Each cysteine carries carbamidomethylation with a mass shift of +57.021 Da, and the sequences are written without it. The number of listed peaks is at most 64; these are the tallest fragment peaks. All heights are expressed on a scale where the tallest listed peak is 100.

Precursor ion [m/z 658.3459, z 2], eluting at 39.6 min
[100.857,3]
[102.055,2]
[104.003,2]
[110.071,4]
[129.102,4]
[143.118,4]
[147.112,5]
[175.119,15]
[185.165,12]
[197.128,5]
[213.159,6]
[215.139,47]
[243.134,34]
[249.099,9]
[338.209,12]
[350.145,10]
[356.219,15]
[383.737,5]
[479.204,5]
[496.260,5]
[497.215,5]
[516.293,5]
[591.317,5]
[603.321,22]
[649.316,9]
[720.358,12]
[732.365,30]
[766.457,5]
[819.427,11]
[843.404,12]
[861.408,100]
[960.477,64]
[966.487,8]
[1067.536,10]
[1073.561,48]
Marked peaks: 861.408 -> y7 | 960.477 -> y8 | 1073.561 -> y9 | 215.139 -> a2 | 243.134 -> b2 | 732.365 -> y6 | 603.321 -> y5 | 356.219 -> b3 | 175.119 -> y1 | 338.209 -> b3-H2O | 843.404 -> y7-H2O | 185.165 -> internal-LV-CO | 213.159 -> internal-LV | 516.293 -> y4 | 102.055 -> a1
Rank 1: EILVEESNVQR (0.99)
Elemental formula: C55H94N16O21 | Calculated monoisotopic mass: 1314.6779 Da | Intensity explained: 77% | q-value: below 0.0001 | Source protein: Serine/threonine-protein phosphatase (TGME49_286210, S8F8G0) | Species: Toxoplasma gondii | Neutral mass: 1314.677 Da

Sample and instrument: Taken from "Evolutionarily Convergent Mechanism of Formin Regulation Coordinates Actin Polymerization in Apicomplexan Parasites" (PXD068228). This sample is of Toxoplasma gondii ME49 origin. Protease: trypsin. Mass spectrometer: Orbitrap Eclipse.